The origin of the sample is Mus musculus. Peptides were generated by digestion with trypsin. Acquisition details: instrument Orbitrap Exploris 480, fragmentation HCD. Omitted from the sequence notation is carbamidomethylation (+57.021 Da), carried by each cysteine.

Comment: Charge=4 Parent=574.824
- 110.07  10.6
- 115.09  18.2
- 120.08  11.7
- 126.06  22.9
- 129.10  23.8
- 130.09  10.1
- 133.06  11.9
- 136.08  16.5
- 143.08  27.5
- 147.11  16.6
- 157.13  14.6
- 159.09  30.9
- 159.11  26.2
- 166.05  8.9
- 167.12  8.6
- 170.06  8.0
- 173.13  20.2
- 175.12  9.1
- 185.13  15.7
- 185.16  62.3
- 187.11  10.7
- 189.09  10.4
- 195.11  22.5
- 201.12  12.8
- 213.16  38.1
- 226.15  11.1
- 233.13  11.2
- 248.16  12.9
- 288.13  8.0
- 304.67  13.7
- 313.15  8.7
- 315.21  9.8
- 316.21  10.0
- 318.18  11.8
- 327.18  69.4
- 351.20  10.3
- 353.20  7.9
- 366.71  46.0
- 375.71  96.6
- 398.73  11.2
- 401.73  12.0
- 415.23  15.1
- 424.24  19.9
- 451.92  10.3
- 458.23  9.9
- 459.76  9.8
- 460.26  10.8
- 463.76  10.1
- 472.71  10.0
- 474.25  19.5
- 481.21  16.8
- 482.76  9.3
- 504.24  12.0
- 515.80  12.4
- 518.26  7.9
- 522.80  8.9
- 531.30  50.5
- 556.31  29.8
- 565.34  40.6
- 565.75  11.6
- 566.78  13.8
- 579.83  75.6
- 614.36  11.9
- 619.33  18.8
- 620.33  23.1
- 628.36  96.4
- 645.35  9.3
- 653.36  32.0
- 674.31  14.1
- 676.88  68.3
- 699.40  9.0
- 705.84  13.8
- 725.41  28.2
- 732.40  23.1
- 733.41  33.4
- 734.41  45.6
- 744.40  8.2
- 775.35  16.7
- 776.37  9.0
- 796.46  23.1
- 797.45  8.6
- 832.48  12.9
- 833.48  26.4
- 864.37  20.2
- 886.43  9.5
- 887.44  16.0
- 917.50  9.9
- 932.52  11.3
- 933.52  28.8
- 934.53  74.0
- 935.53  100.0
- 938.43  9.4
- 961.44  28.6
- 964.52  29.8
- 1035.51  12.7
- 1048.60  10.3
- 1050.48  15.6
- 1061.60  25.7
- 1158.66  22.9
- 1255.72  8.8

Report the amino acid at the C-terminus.
K = lysine.

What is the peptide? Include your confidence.
AATSPKPPPPPPPPPAPPKPETK - very high

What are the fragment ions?
115.09 (a2) | 129.10 (y1-H2O) | 130.09 (y1-NH3) | 143.08 (b2) | 147.11 (y1) | 167.12 (internal PP-CO) | 189.09 (internal TS) | 195.11 (internal PP) | 226.15 (internal PK) | 248.16 (y2) | 313.15 (b4-H2O) | 318.18 (b7-H2O++) | 327.18 (b7++) | 366.71 (b8-H2O++) | 375.71 (b8++) | 398.73 (y7++) | 415.23 (b9-H2O++) | 424.24 (b9++) | 463.76 (b10-H2O++) | 474.25 (y4) | 531.30 (y10++) | 556.31 (b6) | 579.83 (y11++) | 614.36 (internal PKPPPP) | 628.36 (y12++) | 653.36 (b7) | 676.88 (y13++) | 699.40 (y6) | 725.41 (y14++) | 732.40 (b8-H2O) | 796.46 (y7) | 1061.60 (y10) | 1158.66 (y11) | 1255.72 (y12)

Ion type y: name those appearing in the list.
y1, y2, y4, y6, y7, y10, y11, y12, y13 and y14.

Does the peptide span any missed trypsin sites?
Missed cleavages: none.

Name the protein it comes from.
Unconventional myosin-XVIIIa (Myo18a, A0A4Y5WWJ7), residues 138 to 160.

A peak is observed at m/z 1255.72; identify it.
That peak, m/z 1255.72, is y12: the last 12 residues (PPPPAPPKPETK), charge 1+.